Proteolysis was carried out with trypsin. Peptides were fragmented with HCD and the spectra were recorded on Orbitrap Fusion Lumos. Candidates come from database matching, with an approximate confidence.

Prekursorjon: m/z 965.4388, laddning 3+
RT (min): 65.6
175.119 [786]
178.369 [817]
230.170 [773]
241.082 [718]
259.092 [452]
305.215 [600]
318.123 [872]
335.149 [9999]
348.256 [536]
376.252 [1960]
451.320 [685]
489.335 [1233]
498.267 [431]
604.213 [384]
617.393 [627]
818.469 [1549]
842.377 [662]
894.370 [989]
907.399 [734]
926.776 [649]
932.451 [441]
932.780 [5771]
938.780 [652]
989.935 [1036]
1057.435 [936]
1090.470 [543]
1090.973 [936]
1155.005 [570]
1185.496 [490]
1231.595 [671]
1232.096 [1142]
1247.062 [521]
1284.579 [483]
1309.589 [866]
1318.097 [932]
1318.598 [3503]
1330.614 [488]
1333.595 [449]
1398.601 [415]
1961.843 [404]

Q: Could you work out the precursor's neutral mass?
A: The neutral mass is 2893.295 Da, from (m/z − 1.00728) × 3.

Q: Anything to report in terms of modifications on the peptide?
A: Yes, specifically a TMTpro tag on the N-terminus, phosphorylation on S7 and carbamidomethylation on C21.

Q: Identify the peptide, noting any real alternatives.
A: [TMTpro]-ALQSNPS[Phospho]ERENVQYSSVNGDC[Carbamidomethyl]R 0.99

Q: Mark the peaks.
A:
| m/z | ion |
|---|---|
| 335.15 | y2 |
| 932.78 | p-H3PO4³⁺ |
| 376.25 | b1 |
| 818.47 | b5 |
| 489.34 | b2 |
| 1232.10 | b20-H3PO4²⁺ 13C |
| 989.94 | y17-H3PO4²⁺ |
| 894.37 | y8 |
| 1057.44 | y9 |
| 1090.97 | y19-H3PO4²⁺ 13C |
| 318.12 | y2-NH3 |
| 175.12 | y1 |
| 1231.60 | b20-H3PO4²⁺ |
| 842.38 | y14²⁺ |
| 617.39 | b3 |
| 305.22 | cleaved tag |
| 1090.47 | y19-H3PO4²⁺ |
| 348.26 | a1 |
| 1185.50 | y10 |
| 1398.60 | y12 |
| 604.21 | y5-NH3 |

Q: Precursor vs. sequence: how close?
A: The theoretical value, m/z 965.4402, yields a relative error of -1.4 ppm.

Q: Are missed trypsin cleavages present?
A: It contains 1, located after R9.

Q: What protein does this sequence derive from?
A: Tumor-associated glycoprotein E4 (Pvr, Q60977), residues 385 to 406.

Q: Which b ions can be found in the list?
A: b1, b2, b3 and b5.